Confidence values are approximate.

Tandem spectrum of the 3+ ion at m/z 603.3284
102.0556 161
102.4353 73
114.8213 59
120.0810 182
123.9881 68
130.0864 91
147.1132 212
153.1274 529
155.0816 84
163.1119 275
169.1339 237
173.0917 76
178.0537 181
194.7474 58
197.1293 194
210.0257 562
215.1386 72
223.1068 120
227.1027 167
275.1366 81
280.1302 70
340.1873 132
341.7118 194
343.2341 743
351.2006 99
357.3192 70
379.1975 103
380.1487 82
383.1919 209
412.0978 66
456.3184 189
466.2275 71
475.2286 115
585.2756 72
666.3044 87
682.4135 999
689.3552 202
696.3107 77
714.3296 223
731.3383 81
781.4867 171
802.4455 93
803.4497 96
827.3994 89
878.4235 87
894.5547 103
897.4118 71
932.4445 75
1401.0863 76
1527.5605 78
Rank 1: EAPVADTTEIVPEIPVK
Certainty: probable, 90%
Intensity explained: 43%; Backbone bonds with an ion: 6 of 16; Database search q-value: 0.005; Measured neutral mass: 1806.963 Da
Assigned peaks:
  147.1132 y1
  343.2341 y3
  456.3184 y4
  682.4135 y6
  341.7118 y6++
  781.4867 y7
  894.5547 y8
  130.0864 y1-NH3
  280.1302 b3-H2O
  379.1975 b4-H2O
  666.3044 b7-H2O
  102.0556 a1
  173.0917 a2
  340.1873 internal PEI
  383.1919 internal PVAD

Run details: The protease here was trypsin. Acquisition details: instrument Q Exactive, fragmentation HCD.